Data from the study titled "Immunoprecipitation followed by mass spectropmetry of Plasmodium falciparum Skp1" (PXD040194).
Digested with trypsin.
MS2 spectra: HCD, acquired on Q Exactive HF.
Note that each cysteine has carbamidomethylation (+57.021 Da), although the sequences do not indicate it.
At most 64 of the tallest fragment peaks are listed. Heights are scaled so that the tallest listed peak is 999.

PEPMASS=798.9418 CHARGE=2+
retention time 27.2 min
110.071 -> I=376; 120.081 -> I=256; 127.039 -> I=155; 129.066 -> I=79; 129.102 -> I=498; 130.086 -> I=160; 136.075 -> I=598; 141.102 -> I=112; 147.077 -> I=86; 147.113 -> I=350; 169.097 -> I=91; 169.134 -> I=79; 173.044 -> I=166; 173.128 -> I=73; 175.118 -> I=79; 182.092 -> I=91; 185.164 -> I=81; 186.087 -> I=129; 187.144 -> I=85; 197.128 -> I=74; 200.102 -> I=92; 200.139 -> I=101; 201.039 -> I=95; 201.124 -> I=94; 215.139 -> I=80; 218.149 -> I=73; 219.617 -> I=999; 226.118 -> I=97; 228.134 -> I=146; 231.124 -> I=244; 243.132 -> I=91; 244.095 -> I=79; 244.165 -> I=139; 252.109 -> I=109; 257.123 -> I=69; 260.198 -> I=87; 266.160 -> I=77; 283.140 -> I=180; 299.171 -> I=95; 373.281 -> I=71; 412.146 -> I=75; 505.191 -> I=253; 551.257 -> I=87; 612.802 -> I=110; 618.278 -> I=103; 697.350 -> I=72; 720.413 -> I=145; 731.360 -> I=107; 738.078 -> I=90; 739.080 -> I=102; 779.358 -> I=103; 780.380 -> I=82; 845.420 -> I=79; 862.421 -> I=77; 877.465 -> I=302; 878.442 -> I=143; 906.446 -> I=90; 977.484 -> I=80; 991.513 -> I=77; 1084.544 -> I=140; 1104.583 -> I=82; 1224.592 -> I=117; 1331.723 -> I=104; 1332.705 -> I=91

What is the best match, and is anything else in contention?
KHNLNLPYEDLLK
Probability correct: 0.99
Close rivals: none close

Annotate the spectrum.
110.071 [Imm-H], 129.102 [y1-H2O+], 130.086 [y1-NH3+], 136.075 [Imm-Y], 147.113 [y1+], 260.198 [y2+], 266.160 [b2+], 373.281 [y3+], 505.191 [int. PYED], 612.802 [b10++], 618.278 [int. PYEDL], 720.413 [b6+], 731.360 [int. PYEDLL], 877.465 [y7+], 1104.583 [y9+], 1224.592 [b10+], 1331.723 [y11+]

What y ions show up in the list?
y1, y2, y3, y7, y9 and y11.

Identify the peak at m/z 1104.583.
Peak m/z 1104.583 -> y9+: the last 9 residues (NLPYEDLLK), charge 1+.